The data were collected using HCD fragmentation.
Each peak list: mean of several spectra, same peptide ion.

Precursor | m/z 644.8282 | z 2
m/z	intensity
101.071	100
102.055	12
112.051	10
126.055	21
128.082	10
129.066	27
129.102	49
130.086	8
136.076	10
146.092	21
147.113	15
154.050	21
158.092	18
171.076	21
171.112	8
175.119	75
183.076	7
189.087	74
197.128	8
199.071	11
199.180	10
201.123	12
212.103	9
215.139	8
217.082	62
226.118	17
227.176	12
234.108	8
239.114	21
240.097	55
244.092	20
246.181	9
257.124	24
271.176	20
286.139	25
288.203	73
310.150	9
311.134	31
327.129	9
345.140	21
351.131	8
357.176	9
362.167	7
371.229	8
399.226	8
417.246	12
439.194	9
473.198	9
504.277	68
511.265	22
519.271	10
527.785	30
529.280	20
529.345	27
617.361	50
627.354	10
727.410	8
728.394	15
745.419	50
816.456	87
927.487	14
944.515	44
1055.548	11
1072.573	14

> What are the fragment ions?
imm. Q 101.07
imm. E 102.06
y1-NH3 158.09
y1 175.12
a2 189.09
b2-H2O 199.07
int. IS 201.12
b2 217.08
int. QQ 257.12
y2-NH3 271.18
y2 288.20
b3-H2O 327.13
b3 345.14
y3 417.25
b4 473.20
y4 504.28
y9-H2O²⁺ 527.79
y5 617.36
y6-H2O 727.41
y6-NH3 728.39
y6 745.42
y7 816.46
y8-NH3 927.49
y8 944.52
y9-NH3 1055.55
y9 1072.57

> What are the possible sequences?
SEQQAQISELR
P(correct): 0.99
Alternative assignments: n/a

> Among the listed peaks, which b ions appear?
b2, b3 and b4.